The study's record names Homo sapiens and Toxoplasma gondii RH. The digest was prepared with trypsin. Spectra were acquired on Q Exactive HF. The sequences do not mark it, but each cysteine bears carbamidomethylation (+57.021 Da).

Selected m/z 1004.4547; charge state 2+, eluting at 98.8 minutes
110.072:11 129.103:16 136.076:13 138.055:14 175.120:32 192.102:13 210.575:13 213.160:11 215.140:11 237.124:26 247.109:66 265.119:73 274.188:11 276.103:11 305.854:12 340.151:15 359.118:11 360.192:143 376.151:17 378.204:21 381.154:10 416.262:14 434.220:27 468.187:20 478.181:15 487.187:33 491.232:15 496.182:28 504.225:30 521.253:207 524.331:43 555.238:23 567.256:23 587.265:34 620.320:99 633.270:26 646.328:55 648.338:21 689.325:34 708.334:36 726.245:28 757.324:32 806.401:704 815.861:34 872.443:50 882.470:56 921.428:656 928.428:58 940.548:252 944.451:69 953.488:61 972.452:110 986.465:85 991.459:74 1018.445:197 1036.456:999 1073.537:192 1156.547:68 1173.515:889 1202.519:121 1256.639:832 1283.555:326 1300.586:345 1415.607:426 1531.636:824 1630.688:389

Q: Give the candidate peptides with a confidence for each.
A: YTIVDDQHN[Deamidated]DWVSCVR
Confidence in the match: almost certain

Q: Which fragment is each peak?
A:
110.072	Imm-H
136.076	Imm-Y
175.120	y1
213.160	internal IV
215.140	internal TI
237.124	a2
247.109	b2-H2O
265.119	b2
274.188	y2
359.118	internal DDQ
360.192	b3-H2O
378.204	b3
381.154	internal DQH
434.220	y3
496.182	internal DDQH
504.225	y4-NH3
521.253	y4
587.265	y9++
620.320	y5
806.401	y6
815.861	y13++
921.428	y7
944.451	a8
972.452	b8
1018.445	y8-H2O
1036.456	y8
1173.515	y9
1283.555	y10-H2O
1531.636	y12
1630.688	y13

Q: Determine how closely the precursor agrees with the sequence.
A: The calculated value is m/z 1004.4469, and the resulting error is +7.8 ppm.